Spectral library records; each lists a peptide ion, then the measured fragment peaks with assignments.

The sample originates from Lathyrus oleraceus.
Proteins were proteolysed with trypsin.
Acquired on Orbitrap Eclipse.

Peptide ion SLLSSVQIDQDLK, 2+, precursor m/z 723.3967
129.102 4 y1-H2O
130.086 3 y1-NH3
147.113 7 y1
159.113 3
173.128 100 a2
199.180 3
201.123 62 b2
228.135 4 int(VQ)
252.134 5
256.129 5
260.197 13 y2
269.187 5
270.145 10
296.197 4 b3-H2O
314.208 19 b3
315.166 4 int(SVQ)
339.167 4
351.203 2
357.177 7 int(QID)
359.120 6 int(DQD)
369.213 6
375.224 8 y3
383.229 5 b4-H2O
401.240 8 b4
402.198 5 int(SSVQ)
421.223 3 y7-H2O^2
434.242 3
438.236 3
452.252 7
456.246 3 int(VQID)
470.262 6 b5-H2O
472.204 5 int(IDQD)
482.299 2
485.270 3 y4-H2O
486.256 7 y4-NH3
497.268 2
503.283 18 y4
514.275 4 y9-H2O^2
515.282 6
551.319 5
569.330 5 b6-H2O
583.235 4
600.266 5
618.309 34 y5
623.338 3 y11^2
713.353 3
731.393 40 y6
809.428 3
841.441 10 y7-H2O
842.425 24 y7-NH3
859.451 56 y7
873.391 4
881.458 3
958.518 34 y8
986.475 4
1027.544 3 y9-H2O
1045.550 51 y9
1096.564 4
1114.570 6 y10-H2O
1115.557 4 y10-NH3
1132.583 96 y10
1142.571 3
1227.648 3 y11-H2O
1245.666 27 y11
Confidence in the match: 99%

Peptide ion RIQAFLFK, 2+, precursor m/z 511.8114
84.044 14 immonium Q-NH3
84.080 39 immonium K-NH3
86.096 49 immonium L/I
101.071 4 immonium Q
102.055 6
120.080 98 immonium F
129.102 62 y1-H2O
130.086 40 y1-NH3
131.081 5
136.075 18
143.118 5
147.112 53 y1
157.133 9
173.128 4
175.086 3
175.119 7
183.149 3
185.128 3
187.144 6
200.139 4
201.123 4
233.165 4
244.093 5
255.109 4
266.631 4
272.135 6
276.170 8 y2-H2O
294.181 40 y2
310.176 12
329.193 8
385.220 11
398.251 5 b3
407.265 6 y3
428.263 5
441.294 5 a4
469.289 29 b4
476.284 3
503.298 8 parent-NH3^2
532.257 7
537.297 5
541.346 3
569.273 4
588.362 17 a5
599.331 6 b5-NH3
603.298 3
604.342 3
616.357 68 b5
628.380 4
633.301 4
648.334 3
666.347 5
681.861 4
684.416 3
691.374 9
701.446 57 a6
712.414 6 b6-NH3
717.380 6
729.441 100 b6
731.354 4
838.441 11
848.514 35 a7
876.509 37 b7
893.534 3
894.521 4
Confidence in the match: 99%

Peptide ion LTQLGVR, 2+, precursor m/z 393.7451
72.081 7 immonium V
74.060 7 immonium T
84.044 19 immonium Q-NH3
84.081 10
86.096 100 immonium L/I
101.071 13 immonium Q
110.071 3
115.086 3
119.081 5
120.081 6
125.107 8
129.066 4
129.102 15
130.086 5
136.076 3
142.123 24
143.118 4 int(LG-CO)
147.113 6
152.107 12
158.092 8 y1-NH3
169.134 6
171.113 5 int(LG)
175.119 32 y1
187.144 31 a2
195.076 4
196.144 3
197.128 20 b2-H2O
212.103 3 int(TQ-H2O)
214.155 7 int(QL-CO)
215.139 10 b2
218.150 4
225.123 3
228.134 3
230.114 14 int(TQ)
239.103 6
240.098 3
242.150 5 int(QL)
257.161 4 y2-NH3
274.187 4 y2
277.675 24
298.164 10
299.172 3 int(QLG)
314.183 7 y3-NH3
317.219 4
325.187 6 b3-H2O
331.210 49 y3
343.199 3 b3
353.220 3
375.199 3
384.736 4
427.267 6 y4-NH3
444.294 62 y4
446.272 6
503.320 4
545.340 3
554.342 12
555.326 24 y5-NH3
559.322 5
572.352 84 y5
616.379 3
629.371 3
655.389 5 y6-H2O
673.398 71 y6
683.385 11
Confidence in the match: 90%

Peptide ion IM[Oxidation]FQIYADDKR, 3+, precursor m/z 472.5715
101.071 5 immonium Q
120.081 55 immonium F
129.102 16
130.086 5
136.076 81 immonium Y
143.118 6
143.597 4 y2-NH3^2
147.113 9
165.102 9
171.113 5
175.119 33 y1
177.103 5
180.102 79
185.165 54
187.144 7
197.128 11 b2-CH4SO
199.180 5
203.118 5
209.624 7 y3^2
213.160 21
214.156 5
215.139 8
226.119 5
227.175 5
233.165 13
249.159 5
258.145 6
259.108 8
261.127 21 b2
267.116 15 int(M[Oxidation]F-CO)
270.181 9
276.135 30 int(FQ)
295.111 10 int(M[Oxidation]F)
302.658 9 y5^2
303.215 100 y2
310.212 4
355.270 5
359.171 6
384.189 11 y6^2
387.187 6
389.219 9 int(FQI)
405.199 8
408.196 10 b3
418.242 22 y3
423.171 20 int(M[Oxidation]FQ)
425.223 13
495.755 5 y8-H2O^2
508.260 6 a4
518.282 12
533.269 24 y4
536.254 32 b4
585.342 10 b5-CH4SO
604.307 68 y5
611.301 4
619.331 27
649.340 11 b5
683.290 11
714.406 5
732.415 78
767.369 84 y6
845.499 20
880.453 48 y7
991.489 7 y8-NH3
1008.513 15 y8
Confidence in the match: 99%

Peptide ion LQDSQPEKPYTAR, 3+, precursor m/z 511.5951
101.071 9 immonium Q
105.066 7
113.071 13
129.102 35
130.086 13
131.081 25
131.118 22
136.075 7 immonium Y
141.066 9
147.113 24
159.076 16
175.119 8 y1
181.061 11
198.087 11 int(SQ-H2O)
208.097 7
216.098 37 int(SQ)
225.123 10 b2-NH3
227.103 14 int(PE)
228.098 12
228.135 7
240.135 10 int(EK-H2O)
242.150 17 b2
244.093 7 int(QD)
258.145 15 int(EK)
275.172 15
276.135 9
295.104 7
313.115 15 int(QDS-H2O)
331.125 10 int(QDS)
355.198 19 int(PEK)
380.212 11
400.701 10
415.214 7
422.241 44
423.728 9 y7-H2O^2
424.220 7 y7-NH3^2
467.898 7
481.260 53 y8^2
485.245 10
488.284 8
502.763 15
503.256 7 b9-H2O^2
532.288 13
533.273 24
536.284 8 y9-H2O^2
536.778 17 y9-NH3^2
550.299 49
587.352 13
588.806 15 y10^2
590.294 8 y5-NH3
607.321 95 y5
637.809 9 y11-NH3^2
646.319 59 y11^2
649.367 83
701.343 13 y12-H2O^2
701.836 55 y12-NH3^2
710.348 21 y12^2
735.415 24 y6
760.400 23
777.425 25
807.433 7
847.432 11 y7-NH3
864.458 100 y7
961.509 91 y8
Confidence in the match: 99%